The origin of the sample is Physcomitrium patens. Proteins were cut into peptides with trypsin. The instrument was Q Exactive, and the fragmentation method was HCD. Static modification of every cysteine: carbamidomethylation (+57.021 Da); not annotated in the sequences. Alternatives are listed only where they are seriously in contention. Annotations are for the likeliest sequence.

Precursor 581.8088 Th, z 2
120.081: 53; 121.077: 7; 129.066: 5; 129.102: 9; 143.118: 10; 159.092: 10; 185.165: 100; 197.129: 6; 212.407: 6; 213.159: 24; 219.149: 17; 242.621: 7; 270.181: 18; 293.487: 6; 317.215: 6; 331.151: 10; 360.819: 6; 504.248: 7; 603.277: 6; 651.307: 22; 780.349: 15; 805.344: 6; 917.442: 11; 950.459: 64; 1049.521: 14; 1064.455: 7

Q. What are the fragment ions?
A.
- 120.081: Imm-F
- 129.102: y1-18
- 185.165: a2
- 213.159: b2
- 270.181: b3
- 504.248: y4
- 651.307: y5
- 780.349: y6
- 950.459: y8
- 1049.521: y9

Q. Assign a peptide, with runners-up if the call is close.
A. {"IVGLEFNNEK": "almost certain"}

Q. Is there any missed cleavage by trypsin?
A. Zero missed sites.

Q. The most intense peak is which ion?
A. The ion at m/z 185.165 is a2, corresponding to the first 2 residues (IV), charge 1+, minus CO.

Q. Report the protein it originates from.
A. Reverse transcriptase domain-containing protein (LOC112279901, A0A7I4DFT0), residues 583 to 592.